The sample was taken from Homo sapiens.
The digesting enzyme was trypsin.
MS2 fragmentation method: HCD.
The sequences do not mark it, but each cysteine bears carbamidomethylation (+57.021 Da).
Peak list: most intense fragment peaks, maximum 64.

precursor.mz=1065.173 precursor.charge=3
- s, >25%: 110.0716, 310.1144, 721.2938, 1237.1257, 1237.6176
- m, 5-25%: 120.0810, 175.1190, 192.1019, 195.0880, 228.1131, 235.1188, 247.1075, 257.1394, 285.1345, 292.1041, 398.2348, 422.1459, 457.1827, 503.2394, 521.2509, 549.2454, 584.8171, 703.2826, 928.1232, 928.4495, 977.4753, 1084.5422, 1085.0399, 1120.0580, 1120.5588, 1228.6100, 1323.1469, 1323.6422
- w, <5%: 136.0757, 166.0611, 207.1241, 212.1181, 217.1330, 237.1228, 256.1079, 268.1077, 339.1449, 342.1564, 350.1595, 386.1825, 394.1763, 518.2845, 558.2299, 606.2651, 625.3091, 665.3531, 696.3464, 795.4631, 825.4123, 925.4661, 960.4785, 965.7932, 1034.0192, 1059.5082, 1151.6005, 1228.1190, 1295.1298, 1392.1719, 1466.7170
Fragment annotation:
imm(H): 110.0716
imm(F): 120.0810
imm(Y): 136.0757
y1: 175.1190
int. HG: 195.0880
int. PH-CO: 207.1241
int. PH: 235.1188
a2: 237.1228
b2-H2O: 247.1075
int. FH-CO: 257.1394
int. FH: 285.1345
int. HGD: 310.1144
int. FHG: 342.1564
int. TFH: 386.1825
b3-H2O: 394.1763
y6 2+: 398.2348
int. FHGD: 457.1827
y4-NH3: 518.2845
a4: 521.2509
b4: 549.2454
y9 2+: 584.8171
b5: 606.2651
int. PHATFA: 625.3091
y5-NH3: 665.3531
b6-H2O: 703.2826
b6: 721.2938
y6: 795.4631
y17 2+: 960.4785
y18 2+: 1034.0192
prec-NH3 3+: 1059.5082
y19 2+: 1084.5422
y19 2+ isotope: 1085.0399
y20 2+: 1120.0580
y20 2+ isotope: 1120.5588
y9-NH3: 1151.6005
y22-H2O 2+: 1228.1190
y22-NH3 2+: 1228.6100
y24 2+: 1323.1469
y24 2+ isotope: 1323.6422
y13-NH3: 1466.7170
Possible sequences:
* YTFHGDPHATFAAFFGGSNPFEIFFGRR: fairly confident
Elemental formula: C153H201N39O38
Monoisotopic mass: 3192.4995 Da
Matched intensity: 55%
Protein: DnaJ homolog subfamily B member 4 (DNAJB4, Q9UDY4)
Position in protein: 88-115
Species: Homo sapiens
Residues the ladder does not order: Y1-H4, P7-H8, A12-N19, P20-E22, I23-R27